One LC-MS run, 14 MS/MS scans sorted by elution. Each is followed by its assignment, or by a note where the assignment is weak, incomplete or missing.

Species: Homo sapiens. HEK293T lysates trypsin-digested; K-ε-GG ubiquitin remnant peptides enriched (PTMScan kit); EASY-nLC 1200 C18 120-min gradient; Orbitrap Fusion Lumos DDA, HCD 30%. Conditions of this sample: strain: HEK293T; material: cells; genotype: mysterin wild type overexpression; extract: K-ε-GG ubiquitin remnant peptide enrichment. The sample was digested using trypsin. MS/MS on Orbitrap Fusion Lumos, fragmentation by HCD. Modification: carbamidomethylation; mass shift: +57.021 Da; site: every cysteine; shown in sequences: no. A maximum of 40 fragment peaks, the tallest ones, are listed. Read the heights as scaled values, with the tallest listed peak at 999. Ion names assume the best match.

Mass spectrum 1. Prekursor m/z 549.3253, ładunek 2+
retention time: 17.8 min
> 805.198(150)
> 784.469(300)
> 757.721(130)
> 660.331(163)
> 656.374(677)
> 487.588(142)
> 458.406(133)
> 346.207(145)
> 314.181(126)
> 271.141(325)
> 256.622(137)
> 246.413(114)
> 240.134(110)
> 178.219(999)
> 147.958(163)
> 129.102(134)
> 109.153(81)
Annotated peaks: 346.207: y4; 656.374: y8; 784.469: y9 +K; 314.181: b2 +AK[GG]; 129.102: y1-H2O; 240.134: int PAA; 271.141: int AAAG
Call: AK[GG]KPAAAAGAK (confidence 0.90)

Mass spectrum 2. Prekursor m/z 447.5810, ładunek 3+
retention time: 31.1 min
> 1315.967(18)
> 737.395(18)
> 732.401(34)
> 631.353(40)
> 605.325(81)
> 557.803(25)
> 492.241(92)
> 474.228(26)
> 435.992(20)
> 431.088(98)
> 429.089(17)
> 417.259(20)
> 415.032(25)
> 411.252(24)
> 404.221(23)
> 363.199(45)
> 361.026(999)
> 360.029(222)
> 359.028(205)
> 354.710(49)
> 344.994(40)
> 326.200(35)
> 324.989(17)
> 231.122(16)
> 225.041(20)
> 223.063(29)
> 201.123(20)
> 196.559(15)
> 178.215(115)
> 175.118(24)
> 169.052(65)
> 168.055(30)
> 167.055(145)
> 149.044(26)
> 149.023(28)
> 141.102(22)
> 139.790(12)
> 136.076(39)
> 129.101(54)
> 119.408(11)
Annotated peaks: 175.118: y1 +R; 363.199: y3 +TS; 492.241: y4 +E; 605.325: y5 +L; 474.228: y4-H2O
Call: KHDK[GG]ILETSR (confidence 0.80); or K[GG]HDKILETSR (confidence 0.10)
The doubt is over which residue is modified.

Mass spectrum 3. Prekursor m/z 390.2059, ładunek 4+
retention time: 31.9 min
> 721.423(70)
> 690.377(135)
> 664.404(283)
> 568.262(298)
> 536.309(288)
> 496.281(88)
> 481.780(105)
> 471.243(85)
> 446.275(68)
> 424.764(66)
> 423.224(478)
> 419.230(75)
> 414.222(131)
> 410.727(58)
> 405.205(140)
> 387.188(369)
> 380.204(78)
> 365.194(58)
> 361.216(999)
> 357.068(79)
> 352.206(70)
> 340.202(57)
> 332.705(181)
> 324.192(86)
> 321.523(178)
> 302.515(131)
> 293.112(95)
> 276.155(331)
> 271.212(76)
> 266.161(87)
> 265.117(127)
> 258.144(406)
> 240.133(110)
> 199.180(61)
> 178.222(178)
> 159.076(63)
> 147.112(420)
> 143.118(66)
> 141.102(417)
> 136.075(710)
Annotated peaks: 147.112: y1 +K; 276.155: y2 +E; 405.205: y3 +E; 568.262: y4 +Y; 266.161: b2 +HK; 380.204: b3 +N; 410.727: b6²⁺ +PK[GG]T; 471.243: b11³⁺; 258.144: y2-H2O; 387.188: y3-H2O; 352.206: a3; 136.075: imm. Y
Call: HKNPK[GG]TGIYEEK (confidence 0.90); or HK[GG]NPKTGIYEEK (confidence 0.05)
The doubt is over which residue is modified.

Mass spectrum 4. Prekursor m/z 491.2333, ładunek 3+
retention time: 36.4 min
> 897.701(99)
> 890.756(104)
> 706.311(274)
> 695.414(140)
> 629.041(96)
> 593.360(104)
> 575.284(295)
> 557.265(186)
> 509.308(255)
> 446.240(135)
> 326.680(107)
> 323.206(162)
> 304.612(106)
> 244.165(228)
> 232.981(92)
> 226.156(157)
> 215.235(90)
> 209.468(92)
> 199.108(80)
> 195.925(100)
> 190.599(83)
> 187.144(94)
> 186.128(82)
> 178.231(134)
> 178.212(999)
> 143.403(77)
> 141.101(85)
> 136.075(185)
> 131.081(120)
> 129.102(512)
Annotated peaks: 131.081: y2²⁺ +NK; 446.240: y4 +NA; 575.284: y5 +E; 706.311: y6 +M; 129.102: y1-H2O; 557.265: y5-H2O; 136.075: imm. Y
Call: VK[GG]SSYSMENANK (confidence 0.90)

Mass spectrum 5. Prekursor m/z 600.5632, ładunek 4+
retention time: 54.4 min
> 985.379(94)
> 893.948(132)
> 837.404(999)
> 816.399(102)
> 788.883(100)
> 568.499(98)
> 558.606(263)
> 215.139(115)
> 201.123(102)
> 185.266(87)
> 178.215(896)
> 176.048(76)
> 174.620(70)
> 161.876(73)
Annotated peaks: 788.883: y12²⁺; 837.404: y13²⁺ +P; 558.606: y13³⁺; 893.948: y14²⁺ +L; 201.123: a2; 215.139: int TL
Call: EVVATLLPSAKEQQK[GG]EEEEK (confidence 0.30); or EVVATLLPSAK[GG]EQQKEEEEK (confidence 0.25); or EVVATLLPSAKEQQKEEEEK[GG] (confidence 0.05)
The doubt is over which residue is modified.

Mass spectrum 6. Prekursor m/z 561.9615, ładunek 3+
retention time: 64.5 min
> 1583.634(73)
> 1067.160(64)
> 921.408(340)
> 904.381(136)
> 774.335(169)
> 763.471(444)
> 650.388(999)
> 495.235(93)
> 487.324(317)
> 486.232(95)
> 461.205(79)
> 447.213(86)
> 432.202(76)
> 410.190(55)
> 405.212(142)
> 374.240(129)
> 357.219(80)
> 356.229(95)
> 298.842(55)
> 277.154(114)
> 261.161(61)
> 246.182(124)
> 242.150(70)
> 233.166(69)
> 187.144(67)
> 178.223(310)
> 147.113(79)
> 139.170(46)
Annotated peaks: 147.113: y1 +K; 246.182: y2 +V; 374.240: y3 +Q; 487.324: y4 +L; 650.388: y5 +Y; 763.471: y6 +L; 486.232: b4; 774.335: b7 +SSN; 921.408: b8 +F; 461.205: b8²⁺; 356.229: y3-H2O; 904.381: b8-NH3; 233.166: int FL-CO; 242.150: int LQ; 261.161: int FL; 277.154: int LY; 405.212: int YLQ
Call: GADK[GG]SSNFLYLQVK (confidence 0.99)

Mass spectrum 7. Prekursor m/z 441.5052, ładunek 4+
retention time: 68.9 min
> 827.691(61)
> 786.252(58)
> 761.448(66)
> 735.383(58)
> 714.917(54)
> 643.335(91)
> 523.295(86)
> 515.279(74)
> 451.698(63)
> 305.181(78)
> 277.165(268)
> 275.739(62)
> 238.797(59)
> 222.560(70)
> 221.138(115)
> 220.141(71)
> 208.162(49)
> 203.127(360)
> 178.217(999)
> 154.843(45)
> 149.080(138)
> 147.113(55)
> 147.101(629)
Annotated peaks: 147.113: y1 +K; 305.181: y3 +TG; 761.448: y6 +K[GG]TL; 515.279: b5; 643.335: b6 +Q
Call: LRGGMQIFVK[GG]TLTGK (confidence 0.85)

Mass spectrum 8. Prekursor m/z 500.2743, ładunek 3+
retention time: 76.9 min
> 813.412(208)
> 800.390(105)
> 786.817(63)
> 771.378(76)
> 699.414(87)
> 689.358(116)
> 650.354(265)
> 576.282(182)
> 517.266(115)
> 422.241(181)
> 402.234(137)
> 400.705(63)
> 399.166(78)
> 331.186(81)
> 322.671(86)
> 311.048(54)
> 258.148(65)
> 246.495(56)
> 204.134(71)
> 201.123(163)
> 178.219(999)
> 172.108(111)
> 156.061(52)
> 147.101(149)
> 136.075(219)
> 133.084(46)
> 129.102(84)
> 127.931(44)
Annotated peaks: 204.134: y2 +GK; 402.234: y4 +PT; 517.266: y5 +D; 800.390: y7 +PW; 400.705: y7²⁺; 699.414: b5; 129.102: y1-H2O
Call: VK[GG]IMLPWDPTGK (confidence 0.90)
Probably mixed in: GFKDQIYDIFQK, 3+, precursor 501.26. Ions: 422.241: y3; 650.354: y5; 689.358: b6; 813.412: y6

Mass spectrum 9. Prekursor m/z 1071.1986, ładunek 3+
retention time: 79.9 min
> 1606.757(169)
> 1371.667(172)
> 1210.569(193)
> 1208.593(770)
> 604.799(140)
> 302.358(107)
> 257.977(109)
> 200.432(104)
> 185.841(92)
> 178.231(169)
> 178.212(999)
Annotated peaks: 1208.593: y11; 604.799: y11²⁺; 1371.667: y12 +Y
Call: AK[GG]PEPDILEEEKIYAYPSNITSETGFR (confidence 0.35); or AKPEPDILEEEK[GG]IYAYPSNITSETGFR (confidence 0.25)
The doubt is over which residue is modified.

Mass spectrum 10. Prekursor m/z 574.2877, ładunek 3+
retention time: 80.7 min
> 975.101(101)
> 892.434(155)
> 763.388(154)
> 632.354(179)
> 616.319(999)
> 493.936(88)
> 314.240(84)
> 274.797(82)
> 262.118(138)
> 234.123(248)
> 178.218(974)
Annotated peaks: 632.354: y5; 763.388: y6 +M; 892.434: y7 +E; 616.319: y9²⁺ +PK[GG]; 262.118: b2 +NF; 234.123: a2
Call: NFDIPK[GG]EMTGIWR (confidence 0.90)

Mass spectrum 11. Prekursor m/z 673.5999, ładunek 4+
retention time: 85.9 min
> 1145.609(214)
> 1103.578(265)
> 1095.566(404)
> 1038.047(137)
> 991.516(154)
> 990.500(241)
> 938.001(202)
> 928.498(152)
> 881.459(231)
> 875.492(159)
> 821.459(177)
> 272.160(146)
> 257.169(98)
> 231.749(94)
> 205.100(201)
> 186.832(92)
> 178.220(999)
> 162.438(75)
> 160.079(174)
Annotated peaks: 875.492: y8; 990.500: y9 +D; 1103.578: y10 +L; 881.459: y15²⁺; 938.001: y16²⁺ +I; 1038.047: y18²⁺ +EA; 1095.566: y19²⁺ +D; 205.100: a2; 272.160: int TGL
Call: MTGLVDEAIDTK[GG]SLLDASEEAIKK (confidence 0.90)

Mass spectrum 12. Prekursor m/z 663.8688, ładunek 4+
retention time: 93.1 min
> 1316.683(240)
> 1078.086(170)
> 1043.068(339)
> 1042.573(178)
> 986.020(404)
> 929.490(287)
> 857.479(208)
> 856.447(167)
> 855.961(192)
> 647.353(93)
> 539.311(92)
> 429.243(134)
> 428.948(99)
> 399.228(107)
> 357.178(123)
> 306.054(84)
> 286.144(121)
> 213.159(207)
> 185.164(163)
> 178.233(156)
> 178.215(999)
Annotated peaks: 647.353: y4; 857.479: y6 +PI; 429.243: y6²⁺; 1316.683: y10; 855.961: y14²⁺; 929.490: y15²⁺ +F; 986.020: y16²⁺ +I; 1042.573: y17²⁺ +I; 1078.086: y18²⁺ +A; 213.159: b2 +VL; 399.228: b4 +AD; 185.164: a2; 357.178: int ADVA; 1043.068: y17²⁺ 13C
Call: VLADVAIIFSGLHPTNFPIEK[GG]TR (confidence 0.90)

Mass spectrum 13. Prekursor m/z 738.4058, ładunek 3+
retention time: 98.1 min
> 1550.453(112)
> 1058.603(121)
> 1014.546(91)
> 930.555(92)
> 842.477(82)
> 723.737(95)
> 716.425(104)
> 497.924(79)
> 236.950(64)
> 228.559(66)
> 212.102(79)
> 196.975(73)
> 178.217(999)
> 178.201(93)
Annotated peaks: 716.425: y7; 930.555: y9 +TL; 1058.603: y10 +Q
Call: ELAK[GG]VEEEIQTLSQVLAAK (confidence 0.60)

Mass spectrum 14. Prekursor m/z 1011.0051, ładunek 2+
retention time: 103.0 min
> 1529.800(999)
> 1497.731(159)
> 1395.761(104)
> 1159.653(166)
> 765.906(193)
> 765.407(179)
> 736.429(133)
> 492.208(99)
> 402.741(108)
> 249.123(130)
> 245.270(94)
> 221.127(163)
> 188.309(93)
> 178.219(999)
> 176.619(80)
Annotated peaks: 736.429: y6; 1159.653: y9 +YFI; 1529.800: y13; 765.407: y13²⁺; 249.123: b2 +TF; 492.208: b4 +NE; 221.127: a2; 765.906: y13²⁺ 13C
Call: TFNEPGSEYFIFLLSTR (confidence 0.90)